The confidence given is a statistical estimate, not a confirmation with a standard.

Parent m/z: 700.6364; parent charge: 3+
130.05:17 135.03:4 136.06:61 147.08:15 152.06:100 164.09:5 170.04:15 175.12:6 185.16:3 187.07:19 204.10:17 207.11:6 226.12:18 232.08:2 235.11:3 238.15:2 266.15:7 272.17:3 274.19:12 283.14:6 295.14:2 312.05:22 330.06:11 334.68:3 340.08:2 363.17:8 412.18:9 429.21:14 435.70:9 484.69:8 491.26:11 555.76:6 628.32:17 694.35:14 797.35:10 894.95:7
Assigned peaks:
* 175.12 = y1
* 274.19 = y2
* 628.32 = b5
* 363.17 = b6-NH3++
Proposed peptides:
1. EENVRNS[Phospho]FWIY[Phospho]DIVR | tentative
Neutral mass: 2098.887 Da

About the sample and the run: The biological source of the sample is Homo sapiens. Sample details: material: cancer cell line. The enzyme used for digestion was trypsin. What were the spectra measured on? Q Exactive Plus.